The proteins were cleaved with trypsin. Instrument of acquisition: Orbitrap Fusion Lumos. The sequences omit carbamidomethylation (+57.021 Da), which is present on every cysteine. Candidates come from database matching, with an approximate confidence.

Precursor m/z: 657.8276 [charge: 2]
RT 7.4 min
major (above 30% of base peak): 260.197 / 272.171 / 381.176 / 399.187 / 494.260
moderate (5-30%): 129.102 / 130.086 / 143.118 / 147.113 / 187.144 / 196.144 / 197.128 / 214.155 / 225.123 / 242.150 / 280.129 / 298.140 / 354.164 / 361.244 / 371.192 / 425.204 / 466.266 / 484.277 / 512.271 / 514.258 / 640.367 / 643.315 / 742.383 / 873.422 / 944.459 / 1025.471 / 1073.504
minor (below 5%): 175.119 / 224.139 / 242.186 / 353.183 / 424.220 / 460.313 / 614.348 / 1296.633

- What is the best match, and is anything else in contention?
  QLEAMVQQDPR (high)

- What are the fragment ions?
  175.119 [y1] | 214.155 [a2] | 224.139 [b2-H2O] | 225.123 [b2-NH3] | 242.150 [b2] | 272.171 [y2] | 353.183 [b3-H2O] | 354.164 [b3-NH3] | 371.192 [b3] | 424.220 [b4-H2O] | 425.204 [b4-NH3] | 643.315 [y5] | 742.383 [y6] | 873.422 [y7] | 944.459 [y8] | 1025.471 [b9-H2O] | 1073.504 [y9]

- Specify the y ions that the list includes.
  y1, y2, y5, y6, y7, y8 and y9.

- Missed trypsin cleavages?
  Zero missed sites.

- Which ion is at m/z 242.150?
  The ion b2 gives the peak at m/z 242.150; it corresponds to the first 2 residues (QL), charge 1+.

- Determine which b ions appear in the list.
  b2 and b3.